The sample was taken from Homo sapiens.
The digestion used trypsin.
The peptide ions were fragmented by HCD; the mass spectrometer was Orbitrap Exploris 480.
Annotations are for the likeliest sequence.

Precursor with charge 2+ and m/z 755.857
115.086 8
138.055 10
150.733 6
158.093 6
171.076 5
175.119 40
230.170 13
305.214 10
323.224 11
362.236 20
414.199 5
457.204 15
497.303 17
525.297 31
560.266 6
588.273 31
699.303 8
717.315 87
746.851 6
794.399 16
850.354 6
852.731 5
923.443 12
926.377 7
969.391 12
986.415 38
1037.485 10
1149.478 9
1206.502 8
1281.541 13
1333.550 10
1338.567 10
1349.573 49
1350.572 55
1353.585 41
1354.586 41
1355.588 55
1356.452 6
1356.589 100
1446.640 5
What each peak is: 175.119 y1, 588.273 y6, 717.315 y7, 986.415 y10, 1149.478 y11, 362.236 b1, 525.297 b2, 794.399 b5, 923.443 b6, 1037.485 b8, 158.093 y1-NH3, 457.204 y4-NH3, 699.303 y7-H2O, 969.391 y10-NH3, 497.303 a2, 746.851 parent-H2O(2+), 171.076 int GP[Oxidation], 305.214 cleaved tag
Top hit: [TMTpro]-GYPGDEGGP[Oxidation]GER
Confidence in the match: likely
Observed mass: 1509.699 Da